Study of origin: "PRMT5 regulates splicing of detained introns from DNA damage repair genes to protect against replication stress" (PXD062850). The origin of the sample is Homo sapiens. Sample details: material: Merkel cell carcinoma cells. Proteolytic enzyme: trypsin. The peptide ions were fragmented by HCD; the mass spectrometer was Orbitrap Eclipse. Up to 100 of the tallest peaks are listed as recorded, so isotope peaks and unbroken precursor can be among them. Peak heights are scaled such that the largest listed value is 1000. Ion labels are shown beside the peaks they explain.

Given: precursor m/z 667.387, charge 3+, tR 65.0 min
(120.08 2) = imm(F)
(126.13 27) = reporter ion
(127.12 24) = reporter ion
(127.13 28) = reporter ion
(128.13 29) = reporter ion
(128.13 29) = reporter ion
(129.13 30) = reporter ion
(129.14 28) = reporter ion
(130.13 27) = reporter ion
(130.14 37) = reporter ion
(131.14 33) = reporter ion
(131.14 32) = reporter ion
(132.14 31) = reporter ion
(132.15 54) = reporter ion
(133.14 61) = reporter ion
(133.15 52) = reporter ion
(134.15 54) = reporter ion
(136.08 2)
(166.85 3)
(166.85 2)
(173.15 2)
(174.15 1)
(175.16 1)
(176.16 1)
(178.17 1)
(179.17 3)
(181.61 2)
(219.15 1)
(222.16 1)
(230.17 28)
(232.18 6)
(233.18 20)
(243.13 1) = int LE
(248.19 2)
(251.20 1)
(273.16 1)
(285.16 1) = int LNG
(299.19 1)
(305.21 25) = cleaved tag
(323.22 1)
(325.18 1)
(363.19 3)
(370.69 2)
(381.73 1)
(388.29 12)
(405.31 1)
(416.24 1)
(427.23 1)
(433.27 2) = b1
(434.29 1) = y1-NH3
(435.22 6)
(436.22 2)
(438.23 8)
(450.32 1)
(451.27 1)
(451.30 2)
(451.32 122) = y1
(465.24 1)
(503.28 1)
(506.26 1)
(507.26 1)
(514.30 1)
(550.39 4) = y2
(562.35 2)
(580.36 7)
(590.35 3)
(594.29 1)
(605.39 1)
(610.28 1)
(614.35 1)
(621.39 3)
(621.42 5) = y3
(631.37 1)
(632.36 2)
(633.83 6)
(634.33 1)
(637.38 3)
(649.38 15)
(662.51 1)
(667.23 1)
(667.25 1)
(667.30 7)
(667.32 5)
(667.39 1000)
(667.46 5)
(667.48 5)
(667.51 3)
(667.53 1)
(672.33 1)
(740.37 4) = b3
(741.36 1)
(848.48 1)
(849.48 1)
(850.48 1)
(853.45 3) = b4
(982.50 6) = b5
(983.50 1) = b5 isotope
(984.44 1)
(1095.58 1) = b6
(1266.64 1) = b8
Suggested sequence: [TMTpro]-QFC[Carbamidomethyl]LELNGLAVK[TMTpro] [0.99]
Elemental formula: C78[13C]14H152N18[15N]4O24S; Cleavages seen: 9 of 11; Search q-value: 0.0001; Protein match: MOB-like protein phocein (MOB4, Q9Y3A3); Position in protein: 76-87; Taxon: Homo sapiens; Neutral mass: 1999.139 Da